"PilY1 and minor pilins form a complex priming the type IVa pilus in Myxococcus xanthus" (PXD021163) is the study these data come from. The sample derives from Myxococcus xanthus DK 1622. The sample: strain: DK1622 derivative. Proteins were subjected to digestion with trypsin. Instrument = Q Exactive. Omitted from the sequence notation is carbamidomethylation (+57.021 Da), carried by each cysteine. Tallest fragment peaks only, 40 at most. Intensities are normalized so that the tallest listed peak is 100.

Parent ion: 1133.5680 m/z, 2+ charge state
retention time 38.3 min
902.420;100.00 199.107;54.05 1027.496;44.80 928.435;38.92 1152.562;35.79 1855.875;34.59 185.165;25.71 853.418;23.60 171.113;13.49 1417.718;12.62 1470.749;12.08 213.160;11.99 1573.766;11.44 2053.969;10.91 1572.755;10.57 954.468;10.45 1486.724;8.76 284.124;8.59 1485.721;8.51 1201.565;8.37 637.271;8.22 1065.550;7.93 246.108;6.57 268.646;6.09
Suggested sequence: LVPTPDASGARPTTPPAGASGTSGT, probability 0.90
Calculated mass: 2265.1237 Da | Precursor error: -1.0 ppm | Matched intensity: 80% | Backbone bonds with an ion: 7 of 24 | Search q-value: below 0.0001 | Protein's organism: Myxococcus xanthus | Precursor neutral mass: 2265.121 Da
Fragment matches: {"171.113": "int(PT-CO)", "185.165": "a(2)", "199.107": "int(PT)", "213.160": "b(2)", "246.108": "y(3)-H2O", "284.124": "int(PDA)", "637.271": "y(8)", "902.420": "y(11)", "928.435": "y(21)++", "1027.496": "y(23)++", "1065.550": "b(11)", "1201.565": "y(14)", "1485.721": "y(17)", "1486.724": "y(17) 13C", "1572.755": "y(18)", "1573.766": "y(18) 13C", "1855.875": "y(21)", "2053.969": "y(23)"}